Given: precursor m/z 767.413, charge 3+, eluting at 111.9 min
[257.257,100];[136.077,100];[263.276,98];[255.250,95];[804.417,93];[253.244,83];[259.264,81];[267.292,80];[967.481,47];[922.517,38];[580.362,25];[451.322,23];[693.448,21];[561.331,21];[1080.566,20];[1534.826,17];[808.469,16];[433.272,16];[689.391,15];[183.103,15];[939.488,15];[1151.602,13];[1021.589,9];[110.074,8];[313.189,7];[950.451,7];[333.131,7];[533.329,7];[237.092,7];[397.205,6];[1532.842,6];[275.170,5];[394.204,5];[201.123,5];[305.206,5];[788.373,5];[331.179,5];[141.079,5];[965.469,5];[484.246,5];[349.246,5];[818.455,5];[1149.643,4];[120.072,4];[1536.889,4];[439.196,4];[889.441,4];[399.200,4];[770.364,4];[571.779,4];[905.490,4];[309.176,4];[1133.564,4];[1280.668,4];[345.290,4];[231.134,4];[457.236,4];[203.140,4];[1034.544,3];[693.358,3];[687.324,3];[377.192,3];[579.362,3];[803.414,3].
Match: (+304.21)-QQQDYLAQVNDLEK(+304.21)
Confidence: 99%
PTMs: a TMTpro tag on the N-terminus and a TMTpro tag on K14; Chemical formula: C88[13C]14H164N22[15N]4O33; Monoisotopic mass: 2299.2305 Da; Explained intensity: 40%; Bonds covered: 13 of 13; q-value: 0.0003; Precursor neutral mass: 2299.217 Da; Order not shown by the fragments: none
Fragment assignments:
[257.257,100] "?";[136.077,100] "immonium Y";[263.276,98] "?";[255.250,95] "?";[804.417,93] "b4+";[253.244,83] "?";[259.264,81] "?";[267.292,80] "?";[967.481,47] "b5+";[922.517,38] "y5+";[580.362,25] "y2+";[451.322,23] "y1+";[693.448,21] "y3+";[561.331,21] "b2+";[1080.566,20] "b6+";[1534.826,17] "?";[808.469,16] "y4+";[433.272,16] "b1+";[689.391,15] "b3+";[183.103,15] "?";[939.488,15] "a5+";[1151.602,13] "b7+";[1021.589,9] "y6+";[110.074,8] "?";[313.189,7] "internal LAQ";[950.451,7] "b5-NH3+";[333.131,7] "?";[533.329,7] "?";[237.092,7] "?";[397.205,6] "?";[1532.842,6] "?";[275.170,5] "?";[394.204,5] "?";[201.123,5] "?";[305.206,5] "?";[788.373,5] "?";[331.179,5] "?";[141.079,5] "?";[965.469,5] "?";[484.246,5] "?";[349.246,5] "?";[818.455,5] "?";[1149.643,4] "y7+";[120.072,4] "?";[1536.889,4] "?";[439.196,4] "?";[889.441,4] "?";[399.200,4] "?";[770.364,4] "?";[571.779,4] "?";[905.490,4] "y5-NH3+";[309.176,4] "?";[1133.564,4] "?";[1280.668,4] "?";[345.290,4] "?";[231.134,4] "?";[457.236,4] "?";[203.140,4] "?";[1034.544,3] "?";[693.358,3] "?";[687.324,3] "?";[377.192,3] "?";[579.362,3] "?";[803.414,3] "?".

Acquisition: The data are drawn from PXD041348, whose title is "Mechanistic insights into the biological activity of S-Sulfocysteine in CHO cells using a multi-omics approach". Organism: Cricetulus griseus. The sample: run type: fraction series; strain: CHO-K1 GS; material: cells; extract: tryptic peptides, high pH reversed-phase fraction; fraction: fraction 2. Protease used: trypsin. The mass spectrometer was timsTOF Pro.